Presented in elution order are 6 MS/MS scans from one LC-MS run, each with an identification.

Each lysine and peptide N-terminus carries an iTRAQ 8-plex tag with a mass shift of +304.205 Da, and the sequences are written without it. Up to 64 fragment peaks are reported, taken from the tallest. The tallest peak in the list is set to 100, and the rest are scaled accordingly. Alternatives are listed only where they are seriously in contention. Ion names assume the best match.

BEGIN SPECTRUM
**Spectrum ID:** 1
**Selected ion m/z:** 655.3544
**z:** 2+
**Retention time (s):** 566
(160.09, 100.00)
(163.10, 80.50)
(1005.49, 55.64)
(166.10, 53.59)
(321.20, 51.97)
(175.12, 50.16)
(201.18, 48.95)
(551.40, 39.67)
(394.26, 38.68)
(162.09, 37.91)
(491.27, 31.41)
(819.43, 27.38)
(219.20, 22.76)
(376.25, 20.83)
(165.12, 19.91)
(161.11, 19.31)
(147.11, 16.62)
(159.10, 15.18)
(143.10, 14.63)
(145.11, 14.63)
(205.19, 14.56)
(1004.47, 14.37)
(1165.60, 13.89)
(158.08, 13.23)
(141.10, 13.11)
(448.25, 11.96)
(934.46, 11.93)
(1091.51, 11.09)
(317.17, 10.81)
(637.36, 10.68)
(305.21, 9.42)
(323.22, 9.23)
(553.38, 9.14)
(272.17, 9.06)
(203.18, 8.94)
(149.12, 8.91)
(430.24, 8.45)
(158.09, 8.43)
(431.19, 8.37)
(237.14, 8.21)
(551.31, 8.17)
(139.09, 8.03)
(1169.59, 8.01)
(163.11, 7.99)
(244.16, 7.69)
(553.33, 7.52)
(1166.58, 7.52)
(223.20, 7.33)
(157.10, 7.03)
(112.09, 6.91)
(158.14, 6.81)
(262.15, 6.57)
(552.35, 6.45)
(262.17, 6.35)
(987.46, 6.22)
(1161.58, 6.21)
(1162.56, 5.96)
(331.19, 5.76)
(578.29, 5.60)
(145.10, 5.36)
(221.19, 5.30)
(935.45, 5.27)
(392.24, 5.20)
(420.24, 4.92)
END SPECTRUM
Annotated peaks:
112.09 R-NH3 immonium
158.09 y1-NH3
175.12 y1
305.21 tag ion
376.25 b1
491.27 b2
578.29 y5
819.43 y7
934.46 y8
Interpretation: ADLQTSSQR - strong, 90%
PTMs: only the fixed ones
Monoisotopic mass: 1308.6940 Da
Explained intensity: 15%

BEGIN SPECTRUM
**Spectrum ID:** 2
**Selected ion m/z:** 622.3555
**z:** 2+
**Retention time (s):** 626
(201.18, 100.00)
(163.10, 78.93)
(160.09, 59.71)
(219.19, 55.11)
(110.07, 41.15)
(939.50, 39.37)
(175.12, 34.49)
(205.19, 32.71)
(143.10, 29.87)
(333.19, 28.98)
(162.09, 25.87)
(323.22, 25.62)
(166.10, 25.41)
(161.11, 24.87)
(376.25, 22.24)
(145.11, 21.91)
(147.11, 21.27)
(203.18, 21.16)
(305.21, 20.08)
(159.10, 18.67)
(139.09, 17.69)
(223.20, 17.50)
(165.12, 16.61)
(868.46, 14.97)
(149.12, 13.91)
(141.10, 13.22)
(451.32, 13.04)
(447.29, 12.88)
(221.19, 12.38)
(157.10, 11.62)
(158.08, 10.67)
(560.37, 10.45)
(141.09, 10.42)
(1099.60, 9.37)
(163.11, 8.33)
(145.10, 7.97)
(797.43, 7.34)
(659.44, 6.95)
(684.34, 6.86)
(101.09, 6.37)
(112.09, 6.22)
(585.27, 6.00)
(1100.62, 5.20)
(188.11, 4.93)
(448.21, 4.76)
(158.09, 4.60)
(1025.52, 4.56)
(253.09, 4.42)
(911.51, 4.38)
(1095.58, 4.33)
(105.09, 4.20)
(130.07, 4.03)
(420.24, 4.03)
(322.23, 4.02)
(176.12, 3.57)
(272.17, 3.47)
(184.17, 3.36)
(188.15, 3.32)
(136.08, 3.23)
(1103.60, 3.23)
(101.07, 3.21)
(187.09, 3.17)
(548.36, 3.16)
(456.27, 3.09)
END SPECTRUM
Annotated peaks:
110.07 H immonium
112.09 R-NH3 immonium
158.09 y1-NH3
175.12 y1
305.21 tag ion
333.19 y3
376.25 b1
447.29 b2
448.21 y4
456.27 b6 2+
560.37 b3
585.27 y5
659.44 b4
684.34 y6
797.43 y7
868.46 y8
Interpretation: AAIVHDASR - very strong, 99%
PTMs: only the fixed ones
Monoisotopic mass: 1242.6987 Da
Explained intensity: 22%

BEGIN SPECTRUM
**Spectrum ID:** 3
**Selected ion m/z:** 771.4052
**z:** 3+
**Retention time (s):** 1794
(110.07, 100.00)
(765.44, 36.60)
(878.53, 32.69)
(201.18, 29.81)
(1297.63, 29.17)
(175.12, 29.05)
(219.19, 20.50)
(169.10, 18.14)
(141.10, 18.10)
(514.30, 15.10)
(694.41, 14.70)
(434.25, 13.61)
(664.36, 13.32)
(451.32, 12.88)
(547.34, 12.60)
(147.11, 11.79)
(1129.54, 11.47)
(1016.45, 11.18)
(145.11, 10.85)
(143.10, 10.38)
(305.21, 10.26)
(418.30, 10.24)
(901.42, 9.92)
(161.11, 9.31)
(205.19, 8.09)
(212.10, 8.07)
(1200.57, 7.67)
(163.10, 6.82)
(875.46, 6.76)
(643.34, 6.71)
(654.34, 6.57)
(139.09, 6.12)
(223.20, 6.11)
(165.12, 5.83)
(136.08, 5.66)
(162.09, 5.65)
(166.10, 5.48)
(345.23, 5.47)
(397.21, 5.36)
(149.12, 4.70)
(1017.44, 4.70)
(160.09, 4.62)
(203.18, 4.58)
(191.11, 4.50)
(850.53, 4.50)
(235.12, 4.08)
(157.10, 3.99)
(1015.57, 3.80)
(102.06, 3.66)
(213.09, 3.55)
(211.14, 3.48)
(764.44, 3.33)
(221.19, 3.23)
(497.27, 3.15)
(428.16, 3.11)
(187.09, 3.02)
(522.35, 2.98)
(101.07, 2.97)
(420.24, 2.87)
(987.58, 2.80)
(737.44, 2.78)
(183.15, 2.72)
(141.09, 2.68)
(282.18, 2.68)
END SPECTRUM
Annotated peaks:
102.06 E immonium
110.07 H immonium
141.10 internal PA-CO
169.10 internal PA
175.12 y1
183.15 internal PI-CO
211.14 internal PI
235.12 internal HP
282.18 internal PAL
305.21 tag ion
397.21 internal PALD
434.25 b1
497.27 y4-NH3
514.30 y4
547.34 b2
643.34 y5
694.41 b3
737.44 a4
765.44 b4
850.53 a5
878.53 b5
901.42 y7
1016.45 y8
1129.54 y9
1200.57 y10
1297.63 y11
Interpretation: ELFALHPALDEEEPIER - very strong, 99%
PTMs: only the fixed ones
Monoisotopic mass: 2311.2003 Da
Explained intensity: 61%

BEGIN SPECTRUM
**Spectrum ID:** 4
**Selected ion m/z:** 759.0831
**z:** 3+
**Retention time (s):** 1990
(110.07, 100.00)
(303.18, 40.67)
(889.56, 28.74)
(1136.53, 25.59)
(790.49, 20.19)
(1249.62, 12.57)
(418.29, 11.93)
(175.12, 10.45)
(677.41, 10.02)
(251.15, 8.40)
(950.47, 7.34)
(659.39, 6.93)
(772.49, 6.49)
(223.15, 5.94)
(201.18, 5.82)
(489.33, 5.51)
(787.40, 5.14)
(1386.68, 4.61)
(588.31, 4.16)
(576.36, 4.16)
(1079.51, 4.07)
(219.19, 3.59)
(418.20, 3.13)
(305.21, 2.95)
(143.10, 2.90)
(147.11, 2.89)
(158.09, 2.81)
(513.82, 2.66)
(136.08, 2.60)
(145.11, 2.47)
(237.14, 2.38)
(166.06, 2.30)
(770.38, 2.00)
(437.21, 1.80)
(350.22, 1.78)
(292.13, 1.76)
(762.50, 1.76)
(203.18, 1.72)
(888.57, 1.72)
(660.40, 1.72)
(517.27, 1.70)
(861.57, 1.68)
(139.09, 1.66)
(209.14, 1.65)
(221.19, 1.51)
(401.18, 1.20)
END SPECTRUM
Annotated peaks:
110.07 H immonium
136.08 Y immonium
158.09 y1-NH3
175.12 y1
209.14 internal VH-CO
223.15 internal HL-CO
237.14 internal VH
251.15 internal HL
292.13 internal YQ
303.18 y3
305.21 tag ion
350.22 internal LVH
401.18 y4-NH3
418.20 y4
418.29 b1
437.21 internal HLGE
489.33 b2
513.82 b7 2+
517.27 y5
576.36 b3
588.31 y6
677.41 b4
762.50 a5
770.38 y8-NH3
772.49 b5-H2O
787.40 y8
790.49 b5
861.57 a6
889.56 b6
950.47 y9
1079.51 y10
1136.53 y11
1249.62 y12
1386.68 y13
Interpretation: LASTLVHLGEYQAAVDGAR - very strong, 99%
PTMs: only the fixed ones
Monoisotopic mass: 2274.2275 Da
Explained intensity: 91%

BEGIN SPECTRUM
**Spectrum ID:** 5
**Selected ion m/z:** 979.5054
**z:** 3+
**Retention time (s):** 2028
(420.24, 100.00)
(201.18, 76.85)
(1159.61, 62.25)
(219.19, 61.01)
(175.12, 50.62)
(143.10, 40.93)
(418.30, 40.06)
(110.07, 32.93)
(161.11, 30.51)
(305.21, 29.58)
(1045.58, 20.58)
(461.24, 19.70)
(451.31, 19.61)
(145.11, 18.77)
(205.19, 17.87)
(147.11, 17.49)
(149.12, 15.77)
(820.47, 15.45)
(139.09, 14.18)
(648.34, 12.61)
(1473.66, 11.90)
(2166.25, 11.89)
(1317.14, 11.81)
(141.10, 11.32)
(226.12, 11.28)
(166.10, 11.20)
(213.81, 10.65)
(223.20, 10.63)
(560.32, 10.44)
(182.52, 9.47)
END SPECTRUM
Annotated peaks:
175.12 y1
420.24 b1
461.24 y5
560.32 y6
648.34 b3
820.47 y8
1045.58 y10
1159.61 y11
Interpretation: DVEWMRPTELTDNPQFIVGGATR - strong, 90%
PTMs: only the fixed ones
Monoisotopic mass: 2935.4805 Da
Explained intensity: 36%

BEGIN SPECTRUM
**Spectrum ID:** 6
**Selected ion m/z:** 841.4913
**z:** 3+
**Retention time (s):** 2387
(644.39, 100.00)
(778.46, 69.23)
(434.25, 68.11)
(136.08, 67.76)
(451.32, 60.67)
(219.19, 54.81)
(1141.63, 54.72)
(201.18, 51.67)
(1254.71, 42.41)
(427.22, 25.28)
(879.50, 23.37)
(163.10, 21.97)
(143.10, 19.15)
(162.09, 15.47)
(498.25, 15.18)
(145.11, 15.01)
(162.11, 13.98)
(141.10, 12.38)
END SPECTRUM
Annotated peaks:
136.08 Y immonium
427.22 internal PSLE
434.25 b1
451.32 y1
498.25 internal PSLEA
644.39 b3
778.46 y4
879.50 y5
1141.63 b8
1254.71 b9
Interpretation: EPLPSLEAIYLITPTEK - strong, 90%
PTMs: only the fixed ones
Monoisotopic mass: 2521.4505 Da
Explained intensity: 72%

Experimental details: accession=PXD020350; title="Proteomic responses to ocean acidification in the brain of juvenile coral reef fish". The sample is from Acanthochromis polyacanthus. Sample conditions: material: whole brain; time: juvenile, 5 weeks old; extract: protein, tryptic peptides, SCX fractionated; mixed channels: control and elevated CO2 (short-term, long-term, inter-generational) for sensitive and tolerant parental phenotypes. The enzyme used for digestion was trypsin. The mass spectrometer used for acquisition was Q Exactive HF.